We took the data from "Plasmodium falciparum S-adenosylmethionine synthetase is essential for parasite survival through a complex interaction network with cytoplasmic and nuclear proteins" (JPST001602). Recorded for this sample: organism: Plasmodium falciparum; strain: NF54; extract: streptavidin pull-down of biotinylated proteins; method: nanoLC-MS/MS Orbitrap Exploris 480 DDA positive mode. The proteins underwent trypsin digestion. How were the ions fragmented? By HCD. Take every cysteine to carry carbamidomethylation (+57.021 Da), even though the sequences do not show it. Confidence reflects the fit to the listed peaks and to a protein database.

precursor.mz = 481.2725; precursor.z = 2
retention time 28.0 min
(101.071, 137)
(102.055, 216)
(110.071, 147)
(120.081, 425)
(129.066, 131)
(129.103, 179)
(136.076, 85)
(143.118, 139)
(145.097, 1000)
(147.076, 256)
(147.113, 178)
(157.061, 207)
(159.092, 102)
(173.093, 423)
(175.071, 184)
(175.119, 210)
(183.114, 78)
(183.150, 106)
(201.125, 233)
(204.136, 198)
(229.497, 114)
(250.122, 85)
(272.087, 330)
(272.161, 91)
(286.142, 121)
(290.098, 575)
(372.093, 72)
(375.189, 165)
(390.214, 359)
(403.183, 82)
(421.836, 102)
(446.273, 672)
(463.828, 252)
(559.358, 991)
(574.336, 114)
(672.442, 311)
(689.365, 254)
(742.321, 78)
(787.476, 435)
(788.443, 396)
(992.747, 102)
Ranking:
- SSDIISALR - 99%
Modified residues: none | Calculated mass: 960.5240 Da | Mass error: +6.7 ppm | Backbone bonds with an ion: 5 of 8 | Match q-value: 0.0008 | Neutral mass: 960.530 Da | Residues the ladder does not order: S6-L8
Labelled peaks:
a2	147.08
b2-18	157.06
b2	175.07
y1	175.12
internal-IS-18	183.11
internal-IS	201.13
b3-18	272.09
internal-ISA	272.16
b3	290.10
a4	375.19
b4	403.18
y4	446.27
y5	559.36
y6	672.44
y7	787.48